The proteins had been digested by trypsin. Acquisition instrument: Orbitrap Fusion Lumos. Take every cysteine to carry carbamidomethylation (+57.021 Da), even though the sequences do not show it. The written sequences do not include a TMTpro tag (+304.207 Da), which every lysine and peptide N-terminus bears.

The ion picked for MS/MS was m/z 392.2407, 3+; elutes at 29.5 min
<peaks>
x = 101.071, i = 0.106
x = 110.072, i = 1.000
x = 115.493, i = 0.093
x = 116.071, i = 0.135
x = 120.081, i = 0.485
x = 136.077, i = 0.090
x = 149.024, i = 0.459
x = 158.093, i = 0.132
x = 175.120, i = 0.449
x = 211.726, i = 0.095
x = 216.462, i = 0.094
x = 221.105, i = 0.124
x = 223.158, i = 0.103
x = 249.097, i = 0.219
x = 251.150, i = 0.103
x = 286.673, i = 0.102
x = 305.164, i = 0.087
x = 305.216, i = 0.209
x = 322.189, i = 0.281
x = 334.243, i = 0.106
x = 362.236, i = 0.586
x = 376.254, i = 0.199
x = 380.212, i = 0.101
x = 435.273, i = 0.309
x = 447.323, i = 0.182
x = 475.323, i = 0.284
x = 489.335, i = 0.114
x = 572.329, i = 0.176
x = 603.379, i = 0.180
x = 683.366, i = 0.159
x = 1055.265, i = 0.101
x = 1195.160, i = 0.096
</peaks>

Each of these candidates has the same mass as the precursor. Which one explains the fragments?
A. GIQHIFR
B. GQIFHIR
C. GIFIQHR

Candidate A, GIQHIFR.

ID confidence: high
Assigned peaks:
immonium Q	101.071
immonium H	110.072
immonium F	120.081
y(1)-NH3	158.093
y(1)	175.120
internal HI-CO	223.158
internal HI	251.150
y(4) 2+	286.673
y(2)-NH3	305.164
cleaved tag	305.216
y(2)	322.189
a(1)	334.243
b(1)	362.236
y(3)	435.273
a(2)	447.323
b(2)	475.323
y(4)	572.329
b(3)	603.379
y(5)-NH3	683.366